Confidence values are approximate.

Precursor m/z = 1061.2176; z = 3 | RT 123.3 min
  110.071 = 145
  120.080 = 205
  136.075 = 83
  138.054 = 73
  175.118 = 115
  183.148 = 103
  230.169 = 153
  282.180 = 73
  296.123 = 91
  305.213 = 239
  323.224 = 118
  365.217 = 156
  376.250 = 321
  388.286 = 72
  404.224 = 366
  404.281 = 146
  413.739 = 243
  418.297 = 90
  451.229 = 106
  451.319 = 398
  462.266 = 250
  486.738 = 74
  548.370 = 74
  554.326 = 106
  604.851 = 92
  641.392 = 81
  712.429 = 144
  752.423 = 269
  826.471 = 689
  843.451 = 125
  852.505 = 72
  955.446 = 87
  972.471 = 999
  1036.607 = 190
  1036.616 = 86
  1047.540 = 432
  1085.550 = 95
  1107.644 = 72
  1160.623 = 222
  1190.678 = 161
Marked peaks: {"175.118": "y1", "404.224": "y4", "972.471": "y10", "486.738": "y10++", "1085.550": "y11", "376.250": "b1", "641.392": "b4", "712.429": "b5", "826.471": "b6", "1036.607": "b8", "1107.644": "b9", "955.446": "y10-NH3", "1190.678": "b10-H2O", "282.180": "int PLA", "451.229": "int PPAAN", "305.213": "cleaved tag"}
Interpretation: [+304.2071]-APPAANPLATMSVELEEALPPTSADGTAR
Estimated confidence: 90%
Modifications: a TMTpro tag on the N-terminus | Theoretical neutral mass: 3180.6297 Da | Share of listed intensity explained: 50% | Bonds covered: 10 of 28 | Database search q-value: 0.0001 | Species: Mus musculus

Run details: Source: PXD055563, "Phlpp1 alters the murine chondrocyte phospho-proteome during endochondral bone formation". Organism of origin: Mus musculus. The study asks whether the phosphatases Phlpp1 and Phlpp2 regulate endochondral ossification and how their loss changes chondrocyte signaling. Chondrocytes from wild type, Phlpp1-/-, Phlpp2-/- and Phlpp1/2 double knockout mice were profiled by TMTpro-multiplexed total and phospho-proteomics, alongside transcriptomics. Recorded for this sample: material: chondrocytes; extract: total protein (unenriched); fraction: 11. Proteolytic enzyme: trypsin. The mass spectrometer used for acquisition was Orbitrap Fusion Lumos.